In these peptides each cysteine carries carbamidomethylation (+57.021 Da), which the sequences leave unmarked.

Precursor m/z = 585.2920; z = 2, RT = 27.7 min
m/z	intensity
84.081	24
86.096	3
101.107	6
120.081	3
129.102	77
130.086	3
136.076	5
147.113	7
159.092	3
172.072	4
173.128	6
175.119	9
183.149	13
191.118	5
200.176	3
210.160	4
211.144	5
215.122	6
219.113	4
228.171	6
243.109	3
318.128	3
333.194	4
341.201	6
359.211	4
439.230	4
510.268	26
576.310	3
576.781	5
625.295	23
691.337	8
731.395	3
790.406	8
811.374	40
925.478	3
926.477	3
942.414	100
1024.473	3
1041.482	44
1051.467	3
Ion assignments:
942.414  y7
1041.482  y8
811.374  y6
510.268  y4
84.081  K-NH3 immonium
625.295  y5
175.119  y1
228.171  b2
341.201  b3-H2O
101.107  a1
211.144  b2-NH3
136.076  Y immonium
576.781  precursor-NH3++
359.211  b3
210.160  b2-H2O
439.230  y3
318.128  int. MW
159.092  W immonium
200.176  a2
Proposed peptide: KVMWDAYTR (99%)
Mods: none
Error: -0.4 ppm
Matched intensity: 65%
Bonds covered: 7 of 8
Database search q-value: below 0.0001
Measured neutral mass: 1168.569 Da

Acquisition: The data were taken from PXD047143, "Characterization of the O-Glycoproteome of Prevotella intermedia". The biological material was derived from Prevotella intermedia ATCC 25611 = DSM 20706. Sample conditions: strain: ATCC 25611. Digestion was done with trypsin. Acquisition instrument: Orbitrap Fusion Lumos.